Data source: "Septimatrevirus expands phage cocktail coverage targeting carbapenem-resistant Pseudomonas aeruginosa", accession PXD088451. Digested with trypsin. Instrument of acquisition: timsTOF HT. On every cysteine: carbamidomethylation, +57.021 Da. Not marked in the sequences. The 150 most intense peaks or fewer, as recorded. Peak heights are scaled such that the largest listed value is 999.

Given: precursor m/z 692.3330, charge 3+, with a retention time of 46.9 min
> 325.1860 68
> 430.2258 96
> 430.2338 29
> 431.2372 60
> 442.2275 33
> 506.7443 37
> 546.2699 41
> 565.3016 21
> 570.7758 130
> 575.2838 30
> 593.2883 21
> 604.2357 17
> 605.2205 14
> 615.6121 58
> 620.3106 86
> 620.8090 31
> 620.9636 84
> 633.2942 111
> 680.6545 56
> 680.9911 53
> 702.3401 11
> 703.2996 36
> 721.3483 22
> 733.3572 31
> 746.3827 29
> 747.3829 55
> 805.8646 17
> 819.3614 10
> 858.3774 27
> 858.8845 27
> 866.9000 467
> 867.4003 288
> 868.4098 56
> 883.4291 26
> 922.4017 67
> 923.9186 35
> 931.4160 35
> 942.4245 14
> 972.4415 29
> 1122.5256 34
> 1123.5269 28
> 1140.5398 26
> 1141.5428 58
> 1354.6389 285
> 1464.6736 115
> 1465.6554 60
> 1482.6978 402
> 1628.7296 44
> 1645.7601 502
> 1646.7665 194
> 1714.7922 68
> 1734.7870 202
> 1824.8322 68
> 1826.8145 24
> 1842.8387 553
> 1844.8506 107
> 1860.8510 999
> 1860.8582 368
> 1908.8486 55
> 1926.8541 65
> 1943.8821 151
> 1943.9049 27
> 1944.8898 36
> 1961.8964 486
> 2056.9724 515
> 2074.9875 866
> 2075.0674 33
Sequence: LTQSYQDVQEHLSDGAQR
Estimated confidence: near certain, 99%
Other contenders: none close
Modified residues: none | Intensity explained: 75% | Cleavages seen: 14 of 17 | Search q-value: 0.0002
Fragment annotation: 431.2372 -> y4; 546.2699 -> y5; 633.2942 -> y6; 746.3827 -> y7; 883.4291 -> y8; 442.2275 -> y8^2+; 506.7443 -> y9^2+; 1140.5398 -> y10; 570.7758 -> y10^2+; 620.3106 -> y11^2+; 1354.6389 -> y12; 1482.6978 -> y13; 1645.7601 -> y14; 866.9000 -> y15^2+; 1860.8510 -> y16; 1961.8964 -> y17; 430.2258 -> b4; 593.2883 -> b5; 721.3483 -> b6; 1122.5256 -> y10-18; 1464.6736 -> y13-18; 1465.6554 -> y13-17; 1628.7296 -> y14-17; 1714.7922 -> y15-18; 858.3774 -> y15-17^2+; 1842.8387 -> y16-18; 1943.8821 -> y17-18; 972.4415 -> y17-18^2+; 325.1860 -> b3-18; 575.2838 -> b5-18; 819.3614 -> b7-17; 942.4245 -> b17-17^2+; 565.3016 -> a5; 2074.9875 -> precursor; 620.8090 -> y11^2+ isotope; 858.8845 -> y15-17^2+ isotope; 867.4003 -> y15^2+ isotope; 1123.5269 -> y10-18 isotope; 1646.7665 -> y14 isotope; 1944.8898 -> y17-18 isotope